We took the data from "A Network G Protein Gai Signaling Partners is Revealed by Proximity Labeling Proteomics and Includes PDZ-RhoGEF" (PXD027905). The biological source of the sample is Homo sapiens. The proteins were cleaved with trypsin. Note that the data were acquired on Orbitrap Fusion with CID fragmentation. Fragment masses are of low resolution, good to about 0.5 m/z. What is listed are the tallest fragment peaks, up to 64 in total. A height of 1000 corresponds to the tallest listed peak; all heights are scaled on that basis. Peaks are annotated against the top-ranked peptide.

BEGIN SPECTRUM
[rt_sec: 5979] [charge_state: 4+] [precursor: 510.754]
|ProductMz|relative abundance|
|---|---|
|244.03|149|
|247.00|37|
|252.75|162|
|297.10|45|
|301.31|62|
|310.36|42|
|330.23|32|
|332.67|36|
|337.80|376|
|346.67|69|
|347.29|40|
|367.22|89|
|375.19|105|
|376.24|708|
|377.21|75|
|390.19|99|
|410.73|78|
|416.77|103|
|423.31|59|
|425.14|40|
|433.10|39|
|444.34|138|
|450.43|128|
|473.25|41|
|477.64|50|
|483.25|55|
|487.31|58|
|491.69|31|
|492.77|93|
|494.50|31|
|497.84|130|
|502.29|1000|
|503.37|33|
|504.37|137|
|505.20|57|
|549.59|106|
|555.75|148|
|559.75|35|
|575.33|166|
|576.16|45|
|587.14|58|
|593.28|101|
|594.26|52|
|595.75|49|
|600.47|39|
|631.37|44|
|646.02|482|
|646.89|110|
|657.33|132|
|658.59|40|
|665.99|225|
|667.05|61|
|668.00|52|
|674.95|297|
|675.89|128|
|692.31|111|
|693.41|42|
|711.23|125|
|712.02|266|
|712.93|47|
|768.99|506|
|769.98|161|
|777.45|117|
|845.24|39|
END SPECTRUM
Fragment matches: y1 (376.24), y2 (504.37), y2(2+) (252.75), y8(2+) (595.75), y9(2+) (631.37), y10(2+) (674.95), y10(3+) (450.43), b3 (593.28), b4 (692.31), b8(2+) (559.75), b10(2+) (646.02), b11(2+) (711.23), b12(2+) (768.99), y2-NH3 (487.31), b3-H2O (575.33), y1+i (377.21), y2+i (505.20), b3-H2O+i (576.16), b3+i (594.26), b4+i (693.41)
Putative IDs: {"[TMT6plex]-DFTVSAMHGDMDQK[TMT6plex]": "99%"}
PTMs: a TMT 6/10/11-plex tag on the N-terminus and a TMT 6/10/11-plex tag on K14 | Calculated monoisotopic mass: 2038.9858 Da | Intensity explained: 41% | Backbone bonds with an ion: 9 of 13 | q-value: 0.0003 | Neutral mass: 2038.987 Da